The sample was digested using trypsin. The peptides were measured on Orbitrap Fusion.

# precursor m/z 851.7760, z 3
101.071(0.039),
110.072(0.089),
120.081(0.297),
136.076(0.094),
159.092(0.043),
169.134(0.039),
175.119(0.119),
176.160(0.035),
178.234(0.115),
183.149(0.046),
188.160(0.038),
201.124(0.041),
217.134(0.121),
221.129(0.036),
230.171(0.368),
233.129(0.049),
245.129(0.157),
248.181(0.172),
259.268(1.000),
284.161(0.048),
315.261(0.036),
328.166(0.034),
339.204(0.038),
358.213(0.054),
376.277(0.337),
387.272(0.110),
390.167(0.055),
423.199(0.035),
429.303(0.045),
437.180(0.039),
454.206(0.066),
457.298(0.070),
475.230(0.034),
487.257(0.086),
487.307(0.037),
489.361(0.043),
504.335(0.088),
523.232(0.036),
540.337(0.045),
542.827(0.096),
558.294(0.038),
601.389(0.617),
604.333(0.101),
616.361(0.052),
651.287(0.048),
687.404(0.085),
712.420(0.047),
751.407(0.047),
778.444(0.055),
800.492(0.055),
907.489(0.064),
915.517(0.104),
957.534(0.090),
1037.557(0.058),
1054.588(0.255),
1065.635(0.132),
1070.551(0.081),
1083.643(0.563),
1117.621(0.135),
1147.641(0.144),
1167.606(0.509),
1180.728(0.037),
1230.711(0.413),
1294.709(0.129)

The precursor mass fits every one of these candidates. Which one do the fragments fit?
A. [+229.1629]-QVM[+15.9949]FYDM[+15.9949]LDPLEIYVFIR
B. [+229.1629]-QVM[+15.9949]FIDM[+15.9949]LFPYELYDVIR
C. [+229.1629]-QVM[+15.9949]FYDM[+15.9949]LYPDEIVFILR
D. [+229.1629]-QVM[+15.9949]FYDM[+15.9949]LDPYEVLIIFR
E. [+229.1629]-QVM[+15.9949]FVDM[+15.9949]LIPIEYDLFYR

The answer is B, [+229.1629]-QVM[+15.9949]FIDM[+15.9949]LFPYELYDVIR. Ion matches (b and y): 4 for A, 9 for B, 4 for C, 4 for D and 4 for E.

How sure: 90%
Explained peaks: {"1167.606": "y9", "230.171": "whole tag", "120.081": "imm. F", "175.119": "y1", "387.272": "y3", "915.517": "b6-CH4SO", "604.333": "b3", "136.076": "imm. Y", "687.404": "b4-CH4SO", "1070.551": "y8", "457.298": "b2", "907.489": "y7", "778.444": "y6", "800.492": "b5-CH4SO", "751.407": "b4", "429.303": "a2", "540.337": "b3-CH4SO", "101.071": "imm. Q"}